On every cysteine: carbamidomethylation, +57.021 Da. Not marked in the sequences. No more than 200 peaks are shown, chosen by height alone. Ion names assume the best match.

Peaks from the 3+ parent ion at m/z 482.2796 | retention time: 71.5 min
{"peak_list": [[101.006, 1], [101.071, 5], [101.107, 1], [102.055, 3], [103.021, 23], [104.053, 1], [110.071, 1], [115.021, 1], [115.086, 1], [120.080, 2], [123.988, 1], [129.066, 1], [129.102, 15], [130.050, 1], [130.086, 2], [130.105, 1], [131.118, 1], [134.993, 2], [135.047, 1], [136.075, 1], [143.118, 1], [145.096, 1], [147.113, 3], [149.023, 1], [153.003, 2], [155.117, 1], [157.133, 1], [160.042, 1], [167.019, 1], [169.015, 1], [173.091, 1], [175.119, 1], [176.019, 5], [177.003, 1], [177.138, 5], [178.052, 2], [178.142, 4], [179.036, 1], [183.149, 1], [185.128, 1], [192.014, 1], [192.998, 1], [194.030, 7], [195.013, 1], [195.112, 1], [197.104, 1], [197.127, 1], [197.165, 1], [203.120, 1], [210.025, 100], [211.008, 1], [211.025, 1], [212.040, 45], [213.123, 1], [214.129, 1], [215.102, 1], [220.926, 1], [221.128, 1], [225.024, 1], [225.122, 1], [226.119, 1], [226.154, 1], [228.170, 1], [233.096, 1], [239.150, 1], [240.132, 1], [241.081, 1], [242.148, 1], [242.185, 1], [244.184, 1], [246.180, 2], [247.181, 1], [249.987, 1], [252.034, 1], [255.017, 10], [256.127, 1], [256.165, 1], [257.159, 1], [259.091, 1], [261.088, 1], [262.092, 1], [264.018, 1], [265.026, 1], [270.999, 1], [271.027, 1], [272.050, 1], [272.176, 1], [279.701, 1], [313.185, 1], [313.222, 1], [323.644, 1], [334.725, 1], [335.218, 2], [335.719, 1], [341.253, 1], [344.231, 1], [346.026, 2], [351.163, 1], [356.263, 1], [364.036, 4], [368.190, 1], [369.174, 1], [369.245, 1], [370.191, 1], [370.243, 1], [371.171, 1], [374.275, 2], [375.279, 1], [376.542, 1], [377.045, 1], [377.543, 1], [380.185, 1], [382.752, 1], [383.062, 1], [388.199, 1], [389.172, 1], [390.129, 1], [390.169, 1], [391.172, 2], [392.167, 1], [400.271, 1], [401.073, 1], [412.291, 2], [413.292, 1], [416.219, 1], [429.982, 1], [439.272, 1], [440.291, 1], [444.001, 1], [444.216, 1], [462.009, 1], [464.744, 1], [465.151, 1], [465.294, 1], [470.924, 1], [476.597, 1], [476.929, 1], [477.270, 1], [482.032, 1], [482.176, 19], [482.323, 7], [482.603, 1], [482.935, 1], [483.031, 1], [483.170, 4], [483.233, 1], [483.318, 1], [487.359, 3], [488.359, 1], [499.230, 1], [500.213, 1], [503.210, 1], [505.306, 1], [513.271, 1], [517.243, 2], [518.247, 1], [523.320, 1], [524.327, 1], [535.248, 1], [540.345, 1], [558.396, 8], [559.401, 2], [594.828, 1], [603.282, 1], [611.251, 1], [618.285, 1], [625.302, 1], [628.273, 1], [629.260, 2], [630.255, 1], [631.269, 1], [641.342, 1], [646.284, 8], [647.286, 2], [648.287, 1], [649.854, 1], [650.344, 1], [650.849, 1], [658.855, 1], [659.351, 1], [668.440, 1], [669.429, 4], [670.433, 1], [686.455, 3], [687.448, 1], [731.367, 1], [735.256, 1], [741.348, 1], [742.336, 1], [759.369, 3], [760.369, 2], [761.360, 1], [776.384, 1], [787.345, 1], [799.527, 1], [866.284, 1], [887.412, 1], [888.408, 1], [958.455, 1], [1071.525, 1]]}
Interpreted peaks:
- 147.113: y(1)
- 246.180: y(2)
- 374.275: y(3)
- 487.359: y(4)
- 244.184: y(4)++
- 558.396: y(5)
- 279.701: y(5)++
- 686.455: y(6)
- 400.271: y(7)++
- 257.159: b(2)
- 388.199: b(3)
- 517.243: b(4)
- 646.284: b(5)
- 323.644: b(5)++
- 759.369: b(6)
- 380.185: b(6)++
- 444.216: b(7)++
- 958.455: b(8)
- 649.854: b(11)++
- 129.102: y(1)-H2O
- 130.086: y(1)-NH3
- 228.170: y(2)-H2O
- 356.263: y(3)-H2O
- 669.429: y(6)-NH3
- 335.218: y(6)-NH3++
- 650.344: y(11)-NH3++
- 239.150: b(2)-H2O
- 240.132: b(2)-NH3
- 120.080: b(2)-H2O++
- 370.191: b(3)-H2O
- 371.171: b(3)-NH3
- 499.230: b(4)-H2O
- 500.213: b(4)-NH3
- 628.273: b(5)-H2O
- 629.260: b(5)-NH3
- 742.336: b(6)-NH3
- 641.342: b(11)-NH3++
- 101.107: a(1)
- 476.597: parent-NH3+++
- 101.071: imm. Q
- 102.055: imm. E
- 104.053: imm. M
- 130.105: y(1)-H2O iso1
- 247.181: y(2) iso1
- 335.719: y(6)-NH3++ iso1
- 375.279: y(3) iso1
- 476.929: parent-NH3+++ iso1
- 488.359: y(4) iso1
- 518.247: b(4) iso1
- 559.401: y(5) iso1
- 647.286: b(5) iso1
- 648.287: b(5) iso2
- 670.433: y(6)-NH3 iso1
- 760.369: b(6) iso1
Leading candidate: KQMEELQALKVK 99%
PTMs: none
Formula: C63H113N17O19S
Bond coverage: 10 of 11
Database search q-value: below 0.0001
Neutral mass: 1443.817 Da
Stretches of unproven order: K1-Q2

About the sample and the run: The study's record names Homo sapiens and Mus musculus. enzyme=trypsin. Acquisition instrument: Q Exactive.